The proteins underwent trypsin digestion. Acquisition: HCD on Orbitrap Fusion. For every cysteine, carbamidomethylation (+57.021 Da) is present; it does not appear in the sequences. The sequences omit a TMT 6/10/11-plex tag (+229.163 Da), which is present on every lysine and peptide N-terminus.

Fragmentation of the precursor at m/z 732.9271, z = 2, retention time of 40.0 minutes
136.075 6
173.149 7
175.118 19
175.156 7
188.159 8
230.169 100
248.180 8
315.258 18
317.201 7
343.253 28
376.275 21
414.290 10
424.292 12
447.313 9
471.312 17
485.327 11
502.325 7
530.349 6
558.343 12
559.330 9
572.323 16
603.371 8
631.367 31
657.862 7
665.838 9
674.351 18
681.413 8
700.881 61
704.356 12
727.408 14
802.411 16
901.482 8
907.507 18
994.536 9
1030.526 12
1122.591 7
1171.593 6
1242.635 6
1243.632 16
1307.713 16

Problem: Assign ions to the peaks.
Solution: 376.275 [y1 +K], 447.313 [y2 +A], 681.413 [y4 +SF], 907.507 [y6 +PE], 994.536 [y7 +S], 1122.591 [y8 +Q], 343.253 [b1 +L], 471.312 [b2 +Q], 558.343 [b3 +S], 315.258 [a1], 530.349 [a3], 230.169 [whole tag]

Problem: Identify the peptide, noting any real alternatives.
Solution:
* LQSPESFAK | very strong, 99%

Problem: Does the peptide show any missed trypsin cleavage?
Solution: None present.

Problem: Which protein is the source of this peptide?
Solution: Roquin-2 (RC3H2, Q9HBD1), residues 321 to 329.

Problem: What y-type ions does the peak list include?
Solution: y1, y2, y4, y6, y7 and y8.